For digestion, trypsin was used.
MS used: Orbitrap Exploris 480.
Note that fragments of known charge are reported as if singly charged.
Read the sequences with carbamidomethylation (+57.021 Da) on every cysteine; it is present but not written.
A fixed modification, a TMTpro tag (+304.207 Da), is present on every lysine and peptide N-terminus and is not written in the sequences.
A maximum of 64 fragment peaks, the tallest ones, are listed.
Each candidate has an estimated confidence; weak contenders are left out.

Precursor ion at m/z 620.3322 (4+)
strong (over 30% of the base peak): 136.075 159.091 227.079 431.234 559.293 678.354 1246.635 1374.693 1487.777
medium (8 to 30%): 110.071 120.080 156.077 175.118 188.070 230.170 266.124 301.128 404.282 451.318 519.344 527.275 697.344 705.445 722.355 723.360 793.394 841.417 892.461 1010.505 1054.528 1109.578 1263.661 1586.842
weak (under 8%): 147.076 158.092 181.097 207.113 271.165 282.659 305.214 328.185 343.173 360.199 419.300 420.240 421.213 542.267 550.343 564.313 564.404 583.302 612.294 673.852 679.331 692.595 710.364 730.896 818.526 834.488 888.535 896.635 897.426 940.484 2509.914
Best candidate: DYNEALVHQIVVAYQANAR - confident, 99%
Modified residues: only the fixed ones
Theoretical neutral mass: 2477.2988 Da
Precursor mass error: +0.4 ppm
Explained intensity: 57%
Bond coverage: 16 of 18
Order not shown by the fragments: E4-A5, N17-A18
Interpreted peaks: 110.07 H immonium | 136.08 Y immonium | 158.09 y1-NH3 | 175.12 y1 | 266.12 internal-HQ | 305.21 tag ion | 343.17 y3-NH3 | 360.20 y3 | 420.24 b1 | 431.23 y4 | 542.27 y5-NH3 | 559.29 y5 | 583.30 b2 | 679.33 b3-H2O | 697.34 b3 | 722.36 y6 | 793.39 y7 | 892.46 y8 | 897.43 b5 | 1010.51 b6 | 1109.58 b7 | 1246.64 b8 | 1374.69 b9 | 1487.78 b10 | 1586.84 b11